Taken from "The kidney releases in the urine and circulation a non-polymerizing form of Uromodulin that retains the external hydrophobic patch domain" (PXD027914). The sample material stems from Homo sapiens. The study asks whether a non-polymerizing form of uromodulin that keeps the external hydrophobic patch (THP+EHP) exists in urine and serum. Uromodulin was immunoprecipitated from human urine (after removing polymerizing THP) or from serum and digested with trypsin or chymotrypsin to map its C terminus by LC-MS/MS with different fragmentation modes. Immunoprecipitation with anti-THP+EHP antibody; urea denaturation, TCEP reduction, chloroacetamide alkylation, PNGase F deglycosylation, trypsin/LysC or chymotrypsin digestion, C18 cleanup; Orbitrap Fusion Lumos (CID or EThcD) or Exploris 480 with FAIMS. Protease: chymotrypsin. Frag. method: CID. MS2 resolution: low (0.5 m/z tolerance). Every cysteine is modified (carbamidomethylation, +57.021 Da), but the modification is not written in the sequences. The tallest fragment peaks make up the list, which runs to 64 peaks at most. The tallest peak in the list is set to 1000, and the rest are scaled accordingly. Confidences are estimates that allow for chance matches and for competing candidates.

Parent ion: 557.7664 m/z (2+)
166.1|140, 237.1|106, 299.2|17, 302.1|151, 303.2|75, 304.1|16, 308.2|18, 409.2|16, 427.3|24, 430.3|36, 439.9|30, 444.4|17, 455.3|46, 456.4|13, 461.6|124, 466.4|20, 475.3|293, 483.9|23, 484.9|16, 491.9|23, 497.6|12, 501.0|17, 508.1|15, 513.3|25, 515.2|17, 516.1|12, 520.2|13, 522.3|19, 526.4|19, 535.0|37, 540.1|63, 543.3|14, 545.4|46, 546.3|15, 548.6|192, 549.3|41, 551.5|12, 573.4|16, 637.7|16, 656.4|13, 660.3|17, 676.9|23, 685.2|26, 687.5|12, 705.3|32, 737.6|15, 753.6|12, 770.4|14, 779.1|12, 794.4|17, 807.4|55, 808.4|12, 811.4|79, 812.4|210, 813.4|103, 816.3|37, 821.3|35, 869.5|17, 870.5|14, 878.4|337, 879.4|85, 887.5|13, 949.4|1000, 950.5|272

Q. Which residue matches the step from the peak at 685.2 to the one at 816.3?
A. The gap amounts to 131.1; the matching residue is methionine (M) at residue mass 131.0.

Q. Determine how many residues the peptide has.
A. The peptide has 10 residues.

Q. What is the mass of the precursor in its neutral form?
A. It is 1113.518 Da, since (m/z − 1.00728) × 2 gives that value.

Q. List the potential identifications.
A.
1) KAVMDDFAAF | very strong

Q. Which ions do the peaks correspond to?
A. [(166.1, "y1+"), (237.1, "y2+"), (430.3, "b4+"), (455.3, "y4+"), (456.4, "y4+ M+1"), (475.3, "b9++"), (545.4, "b5+"), (546.3, "b5+ M+1"), (548.6, "parent-H2O++"), (685.2, "y6+"), (807.4, "b7+"), (808.4, "b7+ M+1"), (816.3, "y7+"), (878.4, "b8+"), (879.4, "b8+ M+1"), (949.4, "b9+"), (950.5, "b9+ M+1")]

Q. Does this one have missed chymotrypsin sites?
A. 1, C-terminal to F7.